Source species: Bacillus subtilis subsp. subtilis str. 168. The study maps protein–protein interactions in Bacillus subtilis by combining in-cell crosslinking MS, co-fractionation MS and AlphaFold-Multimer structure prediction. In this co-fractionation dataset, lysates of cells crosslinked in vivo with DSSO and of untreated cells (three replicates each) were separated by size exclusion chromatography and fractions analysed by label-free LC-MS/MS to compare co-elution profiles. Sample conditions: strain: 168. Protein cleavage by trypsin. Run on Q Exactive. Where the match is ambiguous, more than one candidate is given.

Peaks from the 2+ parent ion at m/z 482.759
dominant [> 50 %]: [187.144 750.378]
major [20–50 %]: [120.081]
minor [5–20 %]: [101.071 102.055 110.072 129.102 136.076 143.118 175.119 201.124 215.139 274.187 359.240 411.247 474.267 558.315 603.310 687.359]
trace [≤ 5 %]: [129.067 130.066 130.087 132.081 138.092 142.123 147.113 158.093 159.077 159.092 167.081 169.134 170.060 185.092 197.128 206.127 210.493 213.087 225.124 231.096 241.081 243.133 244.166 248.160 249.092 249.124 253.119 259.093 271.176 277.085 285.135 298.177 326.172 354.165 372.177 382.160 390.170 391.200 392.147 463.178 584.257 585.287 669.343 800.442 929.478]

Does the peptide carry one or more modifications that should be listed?
No.

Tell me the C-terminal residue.
R = arginine.

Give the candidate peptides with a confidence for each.
#1 TIFEDAIR | confident

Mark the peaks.
187.144 a2
750.378 y6
120.081 immonium F
215.139 b2
175.119 y1
474.267 y4
603.310 y5
359.240 y3
102.055 immonium E
197.128 b2-H2O
392.147 FED internal
158.093 y1-NH3
271.176 y2-NH3

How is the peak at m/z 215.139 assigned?
Peak at m/z 215.139, assigned b2: the first 2 residues (TI), charge 1+.

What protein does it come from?
Adenine DNA glycosylase (mutY, O31584), residues 171 to 178.

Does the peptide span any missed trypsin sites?
None present.

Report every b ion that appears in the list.
b2.